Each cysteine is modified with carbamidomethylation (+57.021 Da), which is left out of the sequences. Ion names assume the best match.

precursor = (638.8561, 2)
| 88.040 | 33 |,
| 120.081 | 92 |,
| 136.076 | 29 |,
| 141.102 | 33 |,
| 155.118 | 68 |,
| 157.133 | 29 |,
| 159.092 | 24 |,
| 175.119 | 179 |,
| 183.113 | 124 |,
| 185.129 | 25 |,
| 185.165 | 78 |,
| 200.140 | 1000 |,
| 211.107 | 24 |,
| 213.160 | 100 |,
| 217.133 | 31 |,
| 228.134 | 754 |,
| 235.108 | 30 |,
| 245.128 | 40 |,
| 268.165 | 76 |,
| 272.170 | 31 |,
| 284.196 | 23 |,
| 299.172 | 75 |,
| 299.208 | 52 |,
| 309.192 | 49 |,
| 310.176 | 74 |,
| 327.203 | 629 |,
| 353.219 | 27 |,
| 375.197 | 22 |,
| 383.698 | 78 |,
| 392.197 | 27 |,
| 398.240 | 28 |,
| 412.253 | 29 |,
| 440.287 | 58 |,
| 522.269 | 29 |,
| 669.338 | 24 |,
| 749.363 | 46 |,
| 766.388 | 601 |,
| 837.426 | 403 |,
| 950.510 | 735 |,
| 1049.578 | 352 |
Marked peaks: {"y1 +R": 175.119, "y3 +AE": 375.197, "y4 +F": 522.269, "y5 +F": 669.338, "y6 +P": 766.388, "y6++": 383.698, "y7 +A": 837.426, "y8 +L": 950.510, "y9 +V": 1049.578, "b2 +NL": 228.134, "b3 +V": 327.203, "b4 +L": 440.287, "y6-NH3": 749.363, "b2-NH3": 211.107, "b3-H2O": 309.192, "b3-NH3": 310.176, "a2": 200.140, "a3": 299.208, "int LA-CO": 157.133, "int LA": 185.129, "int LV-CO": 185.165, "int LV": 213.160, "int PF-CO": 217.133, "int PF": 245.128, "int VLA": 284.196, "int PFF": 392.197, "Imm-F": 120.081}
Likeliest peptide: NLVLAPFFAER
Chance of being right: 99%
Elemental formula: C61H93N15O15
Calculated mass: 1275.6976 Da
Intensity explained: 90%
Cleavages seen: 8 of 10
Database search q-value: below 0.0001
Order taken from the database: N1-L2, A9-E10

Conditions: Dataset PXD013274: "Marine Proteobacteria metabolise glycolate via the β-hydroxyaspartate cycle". The sample was sourced from Paracoccus denitrificans PD1222. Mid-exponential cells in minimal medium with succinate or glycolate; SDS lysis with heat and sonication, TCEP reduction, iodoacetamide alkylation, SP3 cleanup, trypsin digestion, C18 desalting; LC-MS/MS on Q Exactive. Sample details: strain: PD1222; material: cells; time: mid-exponential phase; extract: SDS lysate, tryptic peptides (SP3). Digestion protease: trypsin. The measurements were made on Q Exactive.